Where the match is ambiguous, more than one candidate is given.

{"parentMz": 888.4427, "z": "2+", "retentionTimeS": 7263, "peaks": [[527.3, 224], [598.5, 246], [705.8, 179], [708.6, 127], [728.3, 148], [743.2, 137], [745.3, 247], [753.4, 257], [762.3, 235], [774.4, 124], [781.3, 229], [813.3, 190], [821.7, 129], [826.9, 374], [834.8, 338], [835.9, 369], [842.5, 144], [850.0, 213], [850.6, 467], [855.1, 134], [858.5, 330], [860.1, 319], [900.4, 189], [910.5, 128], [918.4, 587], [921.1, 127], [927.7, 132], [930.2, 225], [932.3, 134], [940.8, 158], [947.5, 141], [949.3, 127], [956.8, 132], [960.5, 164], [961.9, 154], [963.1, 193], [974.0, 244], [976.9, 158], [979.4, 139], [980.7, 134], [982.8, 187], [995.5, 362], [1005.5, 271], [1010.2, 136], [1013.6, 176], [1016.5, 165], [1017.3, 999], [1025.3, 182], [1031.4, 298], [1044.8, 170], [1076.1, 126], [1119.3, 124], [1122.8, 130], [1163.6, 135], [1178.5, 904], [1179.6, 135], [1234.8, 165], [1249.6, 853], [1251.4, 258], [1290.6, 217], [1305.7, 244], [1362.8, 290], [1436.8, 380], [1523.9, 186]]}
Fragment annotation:
781.3 → y8
918.4 → y9
1031.4 → y10
1178.5 → y11
1249.6 → y12
1362.8 → y13
774.4 → y15^2
527.3 → b5
745.3 → b7
858.5 → b8
995.5 → b9
1163.6 → b11
1305.7 → b13
1436.8 → b14
835.9 → b16^2
728.3 → b7-17
1179.6 → y11 M+1
ID: DLGQIAFIHPAAAMSFS
Estimated confidence: 0.99
Molecular formula: C81H122N20O23S | Share of listed intensity explained: 38% | Species: Schizosaccharomyces pombe | Order not fixed by the main ion series: D1-L2, G3-Q4, P10-A11, S15-F16

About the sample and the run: The sample originates from Schizosaccharomyces pombe OY26. Sample details: strain: oy26; material: whole cell lysate; extract: in-gel digest with AspN. Digestion was done with Asp-N. Instrument and fragmentation method: LTQ Orbitrap Elite, CID. Fragment masses are of low resolution, good to about 0.5 m/z.